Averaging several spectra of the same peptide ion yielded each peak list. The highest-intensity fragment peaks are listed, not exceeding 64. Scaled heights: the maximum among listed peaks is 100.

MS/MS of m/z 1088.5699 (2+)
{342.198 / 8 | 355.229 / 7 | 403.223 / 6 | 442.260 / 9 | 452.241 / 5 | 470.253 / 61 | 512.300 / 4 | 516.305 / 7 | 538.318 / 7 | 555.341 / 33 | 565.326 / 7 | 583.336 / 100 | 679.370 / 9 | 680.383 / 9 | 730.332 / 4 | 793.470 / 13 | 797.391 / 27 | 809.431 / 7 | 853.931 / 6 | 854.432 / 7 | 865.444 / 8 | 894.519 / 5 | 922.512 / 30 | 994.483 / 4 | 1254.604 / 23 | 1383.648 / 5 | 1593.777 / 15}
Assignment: ILDAGLPLEPYEWYLDLR, probability 0.99
Elemental formula: C104H154N22O29
Monoisotopic mass: 2175.1252 Da
Stretches of unproven order: I1-D3, A4-G5, P10-Y11, D16-R18
Peaks accounted for: 583.336 [b6]; 470.253 [b5]; 555.341 [a6]; 922.512 [b9]; 797.391 [y12++]; 1254.604 [y9]; 1593.777 [y12]; 793.470 [b8]; 442.260 [a5]; 679.370 [y5]; 680.383 [b7]; 342.198 [b3]; 865.444 [y6]; 854.432 [y13++ iso1]; 565.326 [b6-H2O]; 516.305 [y4]; 853.931 [y13++]; 403.223 [y3]; 894.519 [a9]; 452.241 [b5-H2O]; 1383.648 [y10]; 994.483 [y7]

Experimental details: Origin (species): Zea mays. Fragmentation was done with CID.